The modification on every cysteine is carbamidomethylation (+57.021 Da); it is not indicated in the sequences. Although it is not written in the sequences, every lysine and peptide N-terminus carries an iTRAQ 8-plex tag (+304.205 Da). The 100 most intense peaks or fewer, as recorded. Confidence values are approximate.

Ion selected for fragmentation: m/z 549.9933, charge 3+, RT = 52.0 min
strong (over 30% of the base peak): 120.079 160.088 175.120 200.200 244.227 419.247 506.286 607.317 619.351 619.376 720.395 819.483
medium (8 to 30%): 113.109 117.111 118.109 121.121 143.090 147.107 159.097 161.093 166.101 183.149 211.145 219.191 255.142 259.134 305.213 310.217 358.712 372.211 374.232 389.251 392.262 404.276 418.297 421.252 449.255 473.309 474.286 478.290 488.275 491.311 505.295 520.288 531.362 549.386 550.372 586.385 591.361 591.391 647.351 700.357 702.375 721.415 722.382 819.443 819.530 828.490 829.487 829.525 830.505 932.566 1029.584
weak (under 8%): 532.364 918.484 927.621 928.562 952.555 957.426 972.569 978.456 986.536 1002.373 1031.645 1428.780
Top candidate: SGGLPLVLSMLTR
How sure: 99%
Runners-up: nothing close
Elemental formula: C66[13C]7H130N19[15N]O20S
Share of listed intensity explained: 45%
Protein's organism: Mus musculus
Order not shown by the fragments: S1-G3, L11-T12
Assignments: reporter at 113.109; reporter at 117.111; reporter at 118.109; reporter at 121.121; y1 at 175.120; internal-LP-CO at 183.149; internal-LP at 211.145; tag ion at 305.213; y3 at 389.251; a3 at 478.290; b3-H2O at 488.275; b3 at 506.286; y4 at 520.288; y11-H2O++ at 591.361; y5 at 607.317; b4 at 619.376; y6 at 720.395; y7 at 819.483; b6 at 829.525; b7 at 928.562; y8 at 932.566

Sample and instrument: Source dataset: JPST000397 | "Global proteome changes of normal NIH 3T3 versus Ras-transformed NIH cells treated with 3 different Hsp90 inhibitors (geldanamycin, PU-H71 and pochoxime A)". The sample under study is from Mus musculus. Digest: trypsin. Measurements were performed with TripleTOF 5600 as the instrument.